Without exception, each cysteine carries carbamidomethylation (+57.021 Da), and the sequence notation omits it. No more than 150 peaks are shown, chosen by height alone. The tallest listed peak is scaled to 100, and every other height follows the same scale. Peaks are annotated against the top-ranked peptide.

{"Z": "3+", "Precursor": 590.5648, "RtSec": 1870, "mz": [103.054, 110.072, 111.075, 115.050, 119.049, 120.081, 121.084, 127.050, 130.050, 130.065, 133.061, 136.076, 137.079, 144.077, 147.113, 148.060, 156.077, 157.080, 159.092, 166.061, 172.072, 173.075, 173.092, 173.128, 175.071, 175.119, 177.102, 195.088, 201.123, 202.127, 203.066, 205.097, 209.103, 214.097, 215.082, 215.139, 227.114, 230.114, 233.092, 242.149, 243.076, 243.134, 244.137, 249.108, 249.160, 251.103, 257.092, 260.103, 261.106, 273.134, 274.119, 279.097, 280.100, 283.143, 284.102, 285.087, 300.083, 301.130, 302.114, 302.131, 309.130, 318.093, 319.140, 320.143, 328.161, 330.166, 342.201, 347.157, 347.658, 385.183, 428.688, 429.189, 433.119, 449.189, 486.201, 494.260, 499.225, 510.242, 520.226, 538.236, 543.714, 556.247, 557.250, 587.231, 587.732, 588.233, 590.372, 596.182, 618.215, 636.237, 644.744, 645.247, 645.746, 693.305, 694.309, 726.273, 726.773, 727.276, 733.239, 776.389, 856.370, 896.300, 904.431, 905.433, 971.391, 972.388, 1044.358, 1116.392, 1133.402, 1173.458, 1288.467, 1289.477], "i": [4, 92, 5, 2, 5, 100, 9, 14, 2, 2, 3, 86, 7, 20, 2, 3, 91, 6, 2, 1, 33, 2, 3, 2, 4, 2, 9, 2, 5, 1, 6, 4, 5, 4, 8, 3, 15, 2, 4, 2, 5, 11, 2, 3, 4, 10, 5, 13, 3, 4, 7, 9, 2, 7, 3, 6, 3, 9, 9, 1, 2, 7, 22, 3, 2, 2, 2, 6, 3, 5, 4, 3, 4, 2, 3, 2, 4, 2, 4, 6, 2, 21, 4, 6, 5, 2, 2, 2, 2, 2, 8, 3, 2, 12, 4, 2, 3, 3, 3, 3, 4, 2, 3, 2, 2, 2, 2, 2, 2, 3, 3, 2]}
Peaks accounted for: 156.08 is y1; 227.11 is y2; 328.16 is y3; 385.18 is y4; 499.23 is y5; 556.25 is y6; 693.31 is y7; 347.16 is y7 2+; 856.37 is y8; 428.69 is y8 2+; 971.39 is y9; 486.20 is y9 2+; 543.71 is y10 2+; 1173.46 is y11; 587.23 is y11 2+; 644.74 is y12 2+; 726.27 is y13 2+; 172.07 is b2; 319.14 is b3; 636.24 is b11 2+; 209.10 is y2-H2O; 538.24 is y6-H2O; 301.13 is b3-H2O; 302.11 is b3-NH3; 896.30 is b8-H2O; 144.08 is a2; 173.09 is internal TA; 175.07 is internal DS-CO; 177.10 is internal GF-CO; 195.09 is internal HG; 203.07 is internal DS; 205.10 is internal GF; 230.11 is internal GTA; 251.10 is internal YD-CO; 279.10 is internal YD; 300.08 is internal DSD-H2O; 309.13 is internal HGN; 318.09 is internal DSD; 433.12 is internal DSDD; 110.07 is H immonium; 120.08 is F immonium; 136.08 is Y immonium; 111.08 is H immonium M+1; 121.08 is F immonium M+1; 137.08 is Y immonium M+1; 157.08 is y1 M+1; 173.08 is b2 M+1; 280.10 is internal YD M+1; 302.13 is b3-H2O M+1; 320.14 is b3 M+1; 347.66 is y7 2+ M+1; 429.19 is y8 2+ M+1; 557.25 is y6 M+1; 587.73 is y11 2+ M+1; 588.23 is y11 2+ M+2; 645.25 is y12 2+ M+1; 645.75 is y12 2+ M+2; 694.31 is y7 M+1; 726.77 is y13 2+ M+1; 727.28 is y13 2+ M+2; 972.39 is y9 M+1
Best match: NGFYDSDDYHGNGTAH, 0.99
Explained intensity: 79%
Backbone bonds with an ion: 14 of 15
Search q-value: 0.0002
Taxon: Synechococcus elongatus
Residues whose order the peaks leave open: N1-G2

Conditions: Species: Synechococcus elongatus PCC 7942 = FACHB-805. Digestion: trypsin. The instrument in this experiment was Q Exactive.